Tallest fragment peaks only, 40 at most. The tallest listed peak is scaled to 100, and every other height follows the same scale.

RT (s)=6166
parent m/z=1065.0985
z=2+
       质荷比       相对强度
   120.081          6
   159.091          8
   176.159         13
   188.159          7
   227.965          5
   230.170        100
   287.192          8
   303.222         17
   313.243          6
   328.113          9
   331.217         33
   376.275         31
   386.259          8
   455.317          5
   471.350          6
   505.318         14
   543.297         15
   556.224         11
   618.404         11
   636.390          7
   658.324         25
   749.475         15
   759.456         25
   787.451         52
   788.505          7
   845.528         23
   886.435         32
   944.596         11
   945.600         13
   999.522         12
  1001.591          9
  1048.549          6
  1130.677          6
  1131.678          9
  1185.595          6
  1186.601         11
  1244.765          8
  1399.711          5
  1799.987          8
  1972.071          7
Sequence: [+229.1629]-TPDDIDLWVGGLLEK[+229.1629]
P(correct): 0.99
Other contenders: -
Elemental formula: C92[13C]8H159N19[15N]2O29; Calculated monoisotopic mass: 2128.1822 Da; Matched intensity: 63%; Bonds covered: 11 of 14; Protein: Chorion peroxidase (Pxt, Q9VEG6); Location: 692-706; Taxon: Drosophila melanogaster; Residues whose order the peaks leave open: P2-D3, I5-D6, G11-L12
Interpreted peaks: 159.091 (imm W) | 230.170 (tag ion) | 303.222 (a1) | 328.113 (int. PDD) | 331.217 (b1) | 376.275 (y1) | 505.318 (y2) | 543.297 (b3) | 556.224 (int. PDDID) | 618.404 (y3) | 658.324 (b4) | 788.505 (y5) | 845.528 (y6) | 886.435 (b6) | 944.596 (y7) | 945.600 (y7 13C) | 999.522 (b7) | 1130.677 (y8) | 1185.595 (b8)

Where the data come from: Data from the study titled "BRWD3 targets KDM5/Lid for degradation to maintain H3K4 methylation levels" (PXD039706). Sample species: Drosophila melanogaster. Conditions of this sample: material: embryos; time: 18-24 h after egg laying; extract: anti-HA immunoprecipitation; mixed conditions: BRWD3-HA IP and Oregon-R control IP, 3 replicates each. Digestion: trypsin. Peptides were fragmented with HCD and the spectra were recorded on Orbitrap Fusion.